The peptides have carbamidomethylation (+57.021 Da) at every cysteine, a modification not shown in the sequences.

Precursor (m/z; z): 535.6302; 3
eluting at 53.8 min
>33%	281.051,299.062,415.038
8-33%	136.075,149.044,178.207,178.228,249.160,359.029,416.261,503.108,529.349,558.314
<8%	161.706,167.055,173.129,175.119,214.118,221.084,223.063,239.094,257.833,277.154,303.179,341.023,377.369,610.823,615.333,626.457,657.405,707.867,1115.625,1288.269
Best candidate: LYVNSEK[+114.0429]QLIQR
Match confidence: very high, 99%
Mods: a diglycine remnant of ubiquitin on K7
Formula: C70H117N21O22
Calculated monoisotopic mass: 1603.8682 Da
Mass error: +0.4 ppm
Bonds covered: 8 of 11
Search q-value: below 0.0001
From protein: GTPase-activating protein and VPS9 domain-containing protein 1 (GAPVD1, Q14C86)
Organism: Homo sapiens
Precursor neutral mass: 1603.869 Da
Interpreted peaks:
y1+ 175.119
y2+ 303.179
y3+ 416.261
y4+ 529.349
y5+ 657.405
y8+ 1115.625
y8++ 558.314
y9++ 615.333
b2+ 277.154
a2+ 249.160
Imm-Y 136.075

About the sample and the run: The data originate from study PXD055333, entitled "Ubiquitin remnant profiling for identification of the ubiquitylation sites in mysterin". In terms of species, the sample is from Homo sapiens. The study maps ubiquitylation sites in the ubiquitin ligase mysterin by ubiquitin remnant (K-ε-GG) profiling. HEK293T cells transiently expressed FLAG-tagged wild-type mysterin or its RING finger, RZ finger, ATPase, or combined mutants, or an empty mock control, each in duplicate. Protein digestion was performed with trypsin. Fragmentation was carried out by HCD, with Orbitrap Fusion Lumos as the instrument.